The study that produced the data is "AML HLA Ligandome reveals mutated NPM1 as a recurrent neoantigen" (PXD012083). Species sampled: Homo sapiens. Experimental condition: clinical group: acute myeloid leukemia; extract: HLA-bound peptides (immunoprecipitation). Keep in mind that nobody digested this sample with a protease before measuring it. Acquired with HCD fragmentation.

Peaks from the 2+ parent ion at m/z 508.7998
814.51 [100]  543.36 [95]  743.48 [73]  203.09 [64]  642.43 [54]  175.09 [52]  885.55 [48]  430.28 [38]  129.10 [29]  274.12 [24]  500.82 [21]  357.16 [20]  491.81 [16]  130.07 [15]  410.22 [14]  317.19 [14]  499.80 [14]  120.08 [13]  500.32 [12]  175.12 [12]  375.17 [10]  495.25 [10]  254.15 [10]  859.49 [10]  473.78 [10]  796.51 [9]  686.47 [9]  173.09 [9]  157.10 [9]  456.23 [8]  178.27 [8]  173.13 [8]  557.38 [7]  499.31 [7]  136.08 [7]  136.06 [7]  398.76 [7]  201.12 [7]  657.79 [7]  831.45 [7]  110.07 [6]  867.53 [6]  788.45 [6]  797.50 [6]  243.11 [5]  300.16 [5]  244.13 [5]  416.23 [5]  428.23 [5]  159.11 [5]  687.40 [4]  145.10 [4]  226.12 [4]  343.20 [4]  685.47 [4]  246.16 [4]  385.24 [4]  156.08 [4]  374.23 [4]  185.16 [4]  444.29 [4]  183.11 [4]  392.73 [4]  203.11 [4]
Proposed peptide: MAATVIIAAR - 0.99
Mods: none
Theoretical neutral mass: 1015.5848 Da
Explained intensity: 69%
Bonds covered: 9 of 9
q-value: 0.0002
From protein: Membrane protein MLC1 (MLC1, Q15049)
Species: Homo sapiens
Measured neutral mass: 1015.585 Da
Order not shown by the fragments: none
Peak assignments: 814.51 y8; 543.36 y5; 743.48 y7; 203.09 b2; 642.43 y6; 175.09 a2; 885.55 y9; 430.28 y4; 274.12 b3; 357.16 b4-H2O; 317.19 y3; 175.12 y1; 375.17 b4; 796.51 y8-H2O; 173.09 int AT; 456.23 b5-H2O; 173.13 int TV-CO; 398.76 y8-H2O^2+; 201.12 int TV; 867.53 y9-H2O; 300.16 y3-NH3; 244.13 int AAT; 145.10 int AT-CO; 226.12 int AAT-H2O; 343.20 int AATV; 246.16 y2; 385.24 int ATVI; 183.11 int TV-H2O